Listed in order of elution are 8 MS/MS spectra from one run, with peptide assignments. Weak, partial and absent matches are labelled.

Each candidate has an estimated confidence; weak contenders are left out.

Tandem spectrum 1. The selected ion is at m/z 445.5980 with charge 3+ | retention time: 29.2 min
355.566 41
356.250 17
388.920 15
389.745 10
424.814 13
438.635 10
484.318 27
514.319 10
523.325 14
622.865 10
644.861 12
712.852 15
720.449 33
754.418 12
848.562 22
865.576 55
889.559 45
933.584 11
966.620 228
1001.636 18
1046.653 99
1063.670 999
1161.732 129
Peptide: GDVPTKRPPVLR, strong
Annotation:
| m/z | ion |
|---|---|
| 484.318 | y4 |
| 865.576 | y7 |
| 966.620 | y8 |
| 1063.670 | y9 |
| 754.418 | b7 |
| 720.449 | y6-NH3 |
| 1046.653 | y9-NH3 |
| 523.325 | y9-H2O(2+) |

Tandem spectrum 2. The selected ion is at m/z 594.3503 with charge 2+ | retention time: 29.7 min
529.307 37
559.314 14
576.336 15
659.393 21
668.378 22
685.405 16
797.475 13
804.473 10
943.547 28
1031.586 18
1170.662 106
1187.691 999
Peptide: NIFKRPLGSR, weak
Annotation:
| m/z | ion |
|---|---|
| 529.307 | y5 |
| 685.405 | y6 |
| 659.393 | b5 |
| 668.378 | y6-NH3 |
| 943.547 | y8-NH3 |

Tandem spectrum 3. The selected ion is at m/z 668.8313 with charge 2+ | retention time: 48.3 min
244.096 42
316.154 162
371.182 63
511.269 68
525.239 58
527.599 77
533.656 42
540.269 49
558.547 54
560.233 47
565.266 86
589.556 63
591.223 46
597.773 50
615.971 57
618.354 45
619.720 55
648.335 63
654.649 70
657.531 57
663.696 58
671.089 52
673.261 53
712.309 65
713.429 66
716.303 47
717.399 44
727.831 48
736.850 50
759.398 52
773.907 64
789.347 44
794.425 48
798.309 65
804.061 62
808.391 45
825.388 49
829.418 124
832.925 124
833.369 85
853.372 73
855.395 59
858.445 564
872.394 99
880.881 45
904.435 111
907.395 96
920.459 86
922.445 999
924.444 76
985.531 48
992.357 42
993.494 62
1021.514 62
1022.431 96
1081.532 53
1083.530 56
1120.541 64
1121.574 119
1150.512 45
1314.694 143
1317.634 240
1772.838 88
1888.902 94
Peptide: SEVVPLSGM[Oxidation]M[Oxidation]VR, strong
Annotation:
| m/z | ion |
|---|---|
| 712.309 | y6 |
| 825.388 | y7 |
| 922.445 | y8 |
| 1021.514 | y9 |
| 511.269 | y9(2+) |
| 316.154 | b3 |
| 858.445 | y8-CH4SO |
| 904.435 | y8-H2O |

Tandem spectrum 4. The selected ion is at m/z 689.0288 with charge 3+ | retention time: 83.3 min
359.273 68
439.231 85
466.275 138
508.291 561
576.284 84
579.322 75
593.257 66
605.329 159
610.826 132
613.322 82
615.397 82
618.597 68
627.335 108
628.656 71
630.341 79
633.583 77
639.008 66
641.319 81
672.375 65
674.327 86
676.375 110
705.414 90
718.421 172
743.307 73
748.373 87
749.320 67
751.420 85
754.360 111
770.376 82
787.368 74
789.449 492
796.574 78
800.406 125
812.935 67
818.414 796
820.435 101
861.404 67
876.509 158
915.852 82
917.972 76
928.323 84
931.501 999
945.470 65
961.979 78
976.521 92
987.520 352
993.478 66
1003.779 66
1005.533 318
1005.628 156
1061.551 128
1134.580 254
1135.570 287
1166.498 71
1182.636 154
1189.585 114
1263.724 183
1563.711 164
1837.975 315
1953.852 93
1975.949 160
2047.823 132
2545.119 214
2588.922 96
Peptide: GTHVLPIASEELEGEGSVLK, strong
Annotation:
| m/z | ion |
|---|---|
| 818.414 | y8 |
| 931.501 | y9 |
| 1189.585 | y11 |
| 674.327 | y13(2+) |
| 508.291 | b5 |
| 605.329 | b6 |
| 718.421 | b7 |
| 789.449 | b8 |
| 876.509 | b9 |
| 1005.533 | b10 |
| 1134.580 | b11 |
| 800.406 | y8-H2O |
| 945.470 | y18-NH3(2+) |
| 987.520 | b10-H2O |

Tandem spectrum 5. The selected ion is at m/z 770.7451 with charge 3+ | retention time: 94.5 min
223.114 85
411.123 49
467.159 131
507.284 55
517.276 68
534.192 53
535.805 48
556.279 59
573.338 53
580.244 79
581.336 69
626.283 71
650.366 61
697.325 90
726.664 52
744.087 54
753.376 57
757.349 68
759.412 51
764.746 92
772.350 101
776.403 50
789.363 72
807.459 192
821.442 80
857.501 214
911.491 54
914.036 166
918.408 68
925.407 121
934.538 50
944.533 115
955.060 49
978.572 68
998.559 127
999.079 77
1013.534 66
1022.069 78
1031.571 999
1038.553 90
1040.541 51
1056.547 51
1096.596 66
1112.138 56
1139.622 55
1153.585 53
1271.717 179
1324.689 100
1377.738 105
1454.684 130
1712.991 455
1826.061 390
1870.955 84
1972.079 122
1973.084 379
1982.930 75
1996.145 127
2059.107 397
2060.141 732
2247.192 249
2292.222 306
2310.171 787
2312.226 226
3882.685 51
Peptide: SYSM[Oxidation]IVNNLLKPISVEGSSKK, strong
Annotation:
| m/z | ion |
|---|---|
| 821.442 | y8 |
| 934.538 | y9 |
| 1031.571 | y10 |
| 807.459 | y15(2+) |
| 1712.991 | y16 |
| 1826.061 | y17 |
| 1973.084 | y18 |
| 2060.141 | y19 |
| 697.325 | b6 |
| 925.407 | b8 |
| 507.284 | y10-H2O(2+) |
| 1996.145 | y19-CH4SO |
| 1022.069 | y19-NH3(2+) |
| 467.159 | b4-H2O |
| 580.244 | b5-H2O |
| 764.746 | p-H2O(3+) |

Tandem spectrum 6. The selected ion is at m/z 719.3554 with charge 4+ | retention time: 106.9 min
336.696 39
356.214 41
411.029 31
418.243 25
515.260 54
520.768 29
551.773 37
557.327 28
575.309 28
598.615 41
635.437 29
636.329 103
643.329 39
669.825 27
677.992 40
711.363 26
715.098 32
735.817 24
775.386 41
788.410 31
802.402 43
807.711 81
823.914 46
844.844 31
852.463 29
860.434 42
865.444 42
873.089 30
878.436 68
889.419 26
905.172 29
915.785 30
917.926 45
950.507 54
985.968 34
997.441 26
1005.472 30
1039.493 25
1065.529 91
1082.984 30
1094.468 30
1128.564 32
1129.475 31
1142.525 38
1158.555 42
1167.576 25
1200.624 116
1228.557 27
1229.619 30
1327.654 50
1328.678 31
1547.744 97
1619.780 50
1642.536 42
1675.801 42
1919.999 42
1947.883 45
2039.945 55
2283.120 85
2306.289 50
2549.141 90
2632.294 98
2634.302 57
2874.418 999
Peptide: LELVHHGPM[Oxidation]AVAFEVYDDFLHYKK, strong
Annotation:
| m/z | ion |
|---|---|
| 418.243 | y6(2+) |
| 950.507 | y7 |
| 1065.529 | y8 |
| 1327.654 | y10 |
| 802.402 | y12(2+) |
| 2283.120 | y19 |
| 2632.294 | y22 |
| 356.214 | b3 |
| 1200.624 | b11 |
| 636.329 | b12(2+) |
| 1547.744 | b14 |
| 823.914 | b15(2+) |
| 2039.945 | b18 |
| 878.436 | y14-H2O(2+) |
| 715.098 | p-NH3(4+) |
| 2874.418 | p |

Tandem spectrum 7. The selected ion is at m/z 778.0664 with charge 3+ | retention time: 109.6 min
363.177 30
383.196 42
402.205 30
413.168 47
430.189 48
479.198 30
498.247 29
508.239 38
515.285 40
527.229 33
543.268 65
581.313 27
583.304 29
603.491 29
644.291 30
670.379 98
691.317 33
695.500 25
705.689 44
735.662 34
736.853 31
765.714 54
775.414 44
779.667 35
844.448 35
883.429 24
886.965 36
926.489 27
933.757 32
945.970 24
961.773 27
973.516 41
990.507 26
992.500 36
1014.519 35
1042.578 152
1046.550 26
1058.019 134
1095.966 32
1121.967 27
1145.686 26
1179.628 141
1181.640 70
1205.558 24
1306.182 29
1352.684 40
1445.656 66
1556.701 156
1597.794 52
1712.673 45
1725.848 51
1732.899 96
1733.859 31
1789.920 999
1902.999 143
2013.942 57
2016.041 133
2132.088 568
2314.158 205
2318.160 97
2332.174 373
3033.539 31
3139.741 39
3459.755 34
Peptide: SLDNLGYNLYHPLGSELASIR, strong
Annotation:
| m/z | ion |
|---|---|
| 1042.578 | y10 |
| 1179.628 | y11 |
| 1732.899 | y15 |
| 1789.920 | y16 |
| 1902.999 | y17 |
| 2132.088 | y19 |
| 430.189 | b4 |
| 543.268 | b5 |
| 990.507 | b9 |
| 670.379 | y6-H2O |
| 581.313 | y11-H2O(2+) |
| 886.965 | y16-NH3(2+) |
| 1058.019 | y19-NH3(2+) |
| 413.168 | b4-NH3 |
| 2332.174 | p |

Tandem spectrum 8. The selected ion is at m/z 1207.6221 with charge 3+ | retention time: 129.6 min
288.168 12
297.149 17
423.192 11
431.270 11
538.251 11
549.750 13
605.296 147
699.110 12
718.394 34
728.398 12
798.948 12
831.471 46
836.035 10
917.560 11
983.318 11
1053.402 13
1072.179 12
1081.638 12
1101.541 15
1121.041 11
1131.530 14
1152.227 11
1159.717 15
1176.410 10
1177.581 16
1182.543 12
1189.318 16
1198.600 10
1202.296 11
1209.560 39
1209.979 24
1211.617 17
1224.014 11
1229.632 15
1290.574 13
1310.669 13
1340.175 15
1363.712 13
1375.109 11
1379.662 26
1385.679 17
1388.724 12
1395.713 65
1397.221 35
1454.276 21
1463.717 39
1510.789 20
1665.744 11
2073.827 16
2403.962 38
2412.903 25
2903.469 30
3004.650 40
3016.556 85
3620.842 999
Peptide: LEVANM[Oxidation]QAELVAKPSVSVEFVTNM[Oxidation]GIIIPDFAR, weak
Annotation:
| m/z | ion |
|---|---|
| 605.296 | y5 |
| 718.394 | y6 |
| 831.471 | y7 |
| 1363.712 | y12 |
| 1510.789 | b14 |
| 1310.669 | b24(2+) |
| 1395.713 | b26(2+) |
| 2903.469 | b27 |
| 3016.556 | b28 |
| 3620.842 | p |

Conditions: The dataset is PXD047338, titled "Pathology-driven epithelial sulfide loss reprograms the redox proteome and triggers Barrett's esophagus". The sample originates from Homo sapiens. The study examines protein persulfidation and total proteome changes in esophageal epithelium across healthy squamous, reflux-exposed (GERD) and metaplastic (Barrett's esophagus) tissue from patients. Experimental models altering hydrogen sulfide levels are also used. The digest was prepared with trypsin. Instrument for these spectra: timsTOF Pro 2.